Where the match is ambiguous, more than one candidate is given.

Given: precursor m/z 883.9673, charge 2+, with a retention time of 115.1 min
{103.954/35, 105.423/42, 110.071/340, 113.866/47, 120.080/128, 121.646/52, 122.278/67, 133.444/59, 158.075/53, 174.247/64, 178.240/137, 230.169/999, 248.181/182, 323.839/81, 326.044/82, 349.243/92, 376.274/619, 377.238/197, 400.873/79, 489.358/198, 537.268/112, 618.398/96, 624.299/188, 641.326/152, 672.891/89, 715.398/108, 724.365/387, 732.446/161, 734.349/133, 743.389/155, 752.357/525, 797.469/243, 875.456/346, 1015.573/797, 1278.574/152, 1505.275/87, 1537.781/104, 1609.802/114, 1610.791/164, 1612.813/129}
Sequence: [TMT6plex]-FC[Carbamidomethyl]SQPWNELK[TMT6plex] (near certain)
Modifications: a TMT 6/10/11-plex tag on the N-terminus, carbamidomethylation on C2 and a TMT 6/10/11-plex tag on K10; Molecular formula: C75[13C]8H125N17[15N]2O21S; Theoretical neutral mass: 1765.9227 Da; Intensity explained: 66%; Bonds covered: 8 of 9; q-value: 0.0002
Labelled peaks:
230.17 whole tag
1015.57 y6
376.27 y1
752.36 b4
724.37 a4
875.46 precursor-NH3 2+
489.36 y2
377.24 b1
624.30 b3
732.45 y4
1278.57 b8
734.35 b4-H2O
120.08 F immonium
537.27 b2
618.40 y3
349.24 a1

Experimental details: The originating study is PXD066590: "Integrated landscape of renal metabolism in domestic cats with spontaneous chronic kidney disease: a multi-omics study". This sample is of Felis catus origin. Sample details: material: kidney medulla. Protease for the digest: trypsin. Recorded on Orbitrap Fusion Lumos.